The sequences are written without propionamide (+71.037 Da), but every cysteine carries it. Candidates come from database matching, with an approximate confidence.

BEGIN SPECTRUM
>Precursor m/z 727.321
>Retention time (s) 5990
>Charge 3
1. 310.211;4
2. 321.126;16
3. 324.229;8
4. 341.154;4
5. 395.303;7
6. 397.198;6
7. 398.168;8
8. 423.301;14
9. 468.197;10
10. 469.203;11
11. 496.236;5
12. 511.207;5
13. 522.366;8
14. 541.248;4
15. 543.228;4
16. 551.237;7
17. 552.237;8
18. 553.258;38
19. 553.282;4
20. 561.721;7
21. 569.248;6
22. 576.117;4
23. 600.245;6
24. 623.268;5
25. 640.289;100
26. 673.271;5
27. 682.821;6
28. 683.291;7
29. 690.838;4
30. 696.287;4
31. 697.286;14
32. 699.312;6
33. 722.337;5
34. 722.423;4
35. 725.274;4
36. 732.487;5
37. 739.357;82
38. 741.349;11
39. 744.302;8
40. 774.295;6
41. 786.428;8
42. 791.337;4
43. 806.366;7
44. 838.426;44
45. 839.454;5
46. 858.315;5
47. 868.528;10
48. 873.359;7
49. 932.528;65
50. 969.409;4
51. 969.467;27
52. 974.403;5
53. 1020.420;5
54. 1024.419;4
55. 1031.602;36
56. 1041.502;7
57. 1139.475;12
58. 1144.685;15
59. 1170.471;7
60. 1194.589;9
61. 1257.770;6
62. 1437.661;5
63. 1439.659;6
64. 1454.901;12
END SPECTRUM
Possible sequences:
- (ac)-MFFTCGPNEAMVVSGFCR (99%)
Calculated monoisotopic mass: 2178.9359 Da | Backbone bonds with an ion: 10 of 17 | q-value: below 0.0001 | Protein: Flotillin-1 (FLOT1, O75955) | Species: Homo sapiens | Neutral mass: 2178.941 Da
Peak identities: y_3 = 496.236, y_4 = 553.258, y_5 = 640.289, y_6 = 739.357, y_7 = 838.426, y_8 = 969.467, y_13 = 1437.661, y_14++ = 806.366, b_2 = 321.126, b_3 = 468.197, b_4 = 569.248, y_5-NH3 = 623.268, y_6-NH3 = 722.337, b_4-H2O = 551.237, b_5-H2O = 725.274, a_4 = 541.248, GPNE internal = 398.168, PNEAM internal = 543.228
Probably co-isolated: VPIIVPIM(ox)MLAIK, charge 2, m/z 727.45; its peaks: b_3 = 310.211, b_4 = 423.301, b_5 = 522.366, y_8 = 932.528, y_9 = 1031.602, y_10 = 1144.685, y_11 = 1257.770

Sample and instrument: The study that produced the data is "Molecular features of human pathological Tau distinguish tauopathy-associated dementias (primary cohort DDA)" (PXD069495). The sample under study is from Homo sapiens. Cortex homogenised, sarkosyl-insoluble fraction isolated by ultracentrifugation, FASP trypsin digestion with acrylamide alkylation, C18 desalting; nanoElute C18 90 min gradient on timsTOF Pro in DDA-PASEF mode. Conditions of this sample: material: cerebral cortex; clinical group: Alzheimer disease; extract: sarkosyl-insoluble fraction. Digestion: trypsin. The data come from timsTOF Pro.